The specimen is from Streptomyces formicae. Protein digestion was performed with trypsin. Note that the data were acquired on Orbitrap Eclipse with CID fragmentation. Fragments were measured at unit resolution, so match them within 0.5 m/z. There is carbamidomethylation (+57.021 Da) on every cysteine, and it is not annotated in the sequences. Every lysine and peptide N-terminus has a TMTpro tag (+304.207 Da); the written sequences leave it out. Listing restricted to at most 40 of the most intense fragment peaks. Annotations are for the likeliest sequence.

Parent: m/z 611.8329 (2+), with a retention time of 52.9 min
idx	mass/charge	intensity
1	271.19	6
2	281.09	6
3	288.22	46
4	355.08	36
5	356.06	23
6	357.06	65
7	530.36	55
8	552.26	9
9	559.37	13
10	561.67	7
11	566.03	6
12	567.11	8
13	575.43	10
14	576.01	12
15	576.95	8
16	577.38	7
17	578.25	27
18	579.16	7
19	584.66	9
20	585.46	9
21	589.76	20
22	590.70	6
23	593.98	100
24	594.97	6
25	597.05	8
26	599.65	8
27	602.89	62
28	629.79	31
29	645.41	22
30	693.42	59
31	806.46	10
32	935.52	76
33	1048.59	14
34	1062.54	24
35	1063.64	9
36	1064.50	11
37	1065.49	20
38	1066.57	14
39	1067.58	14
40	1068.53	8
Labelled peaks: 271.19 [y2-NH3] | 288.22 [y2] | 530.36 [y4] | 578.25 [b3] | 579.16 [b3 13C] | 602.89 [prec-H2O^2+] | 645.41 [y5] | 693.42 [b4] | 806.46 [b5] | 935.52 [b6] | 1048.59 [b7]
Top candidate: TGDDIEIR [99%]
Chemical formula: C45[13C]7H88N12[15N]2O19
Matched intensity: 43%
Bond coverage: 5 of 7
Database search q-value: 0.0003
Order not shown by the fragments: T1-D3